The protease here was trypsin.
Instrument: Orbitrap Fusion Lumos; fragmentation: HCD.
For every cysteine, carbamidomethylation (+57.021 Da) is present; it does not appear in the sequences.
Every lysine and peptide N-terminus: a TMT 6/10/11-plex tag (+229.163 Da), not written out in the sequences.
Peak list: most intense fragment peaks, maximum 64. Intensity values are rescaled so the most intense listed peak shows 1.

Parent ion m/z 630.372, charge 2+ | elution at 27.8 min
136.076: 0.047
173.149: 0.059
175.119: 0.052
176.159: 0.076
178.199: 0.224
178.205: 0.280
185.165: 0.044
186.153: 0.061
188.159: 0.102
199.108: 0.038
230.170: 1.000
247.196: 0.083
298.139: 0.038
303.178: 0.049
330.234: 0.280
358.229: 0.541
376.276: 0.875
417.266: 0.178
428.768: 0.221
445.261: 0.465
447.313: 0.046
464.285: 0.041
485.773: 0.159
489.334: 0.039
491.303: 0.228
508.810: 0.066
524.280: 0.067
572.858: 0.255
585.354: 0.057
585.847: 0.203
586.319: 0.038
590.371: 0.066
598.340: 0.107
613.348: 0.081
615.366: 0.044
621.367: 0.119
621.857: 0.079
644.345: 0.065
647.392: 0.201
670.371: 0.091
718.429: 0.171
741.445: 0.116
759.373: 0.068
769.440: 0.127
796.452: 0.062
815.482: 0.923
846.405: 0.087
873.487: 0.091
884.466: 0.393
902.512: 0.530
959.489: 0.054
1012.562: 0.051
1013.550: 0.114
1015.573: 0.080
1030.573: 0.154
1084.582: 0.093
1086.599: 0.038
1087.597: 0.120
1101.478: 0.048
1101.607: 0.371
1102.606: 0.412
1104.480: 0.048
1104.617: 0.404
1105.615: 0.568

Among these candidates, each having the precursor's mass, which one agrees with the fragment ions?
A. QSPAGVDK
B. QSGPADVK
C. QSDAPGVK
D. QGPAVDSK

A - QSPAGVDK.

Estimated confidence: 0.99
Identified fragments:
230.170 → whole tag
815.482 → y6
376.276 → y1
358.229 → b1
902.512 → y7
445.261 → b2
884.466 → b7
330.234 → a1
491.303 → y2
647.392 → y4
417.266 → a2
718.429 → y5
769.440 → b6
621.367 → parent-H2O 2+
741.445 → a6
670.371 → b5
613.348 → b4
621.857 → parent-NH3 2+
590.371 → y3
585.354 → a4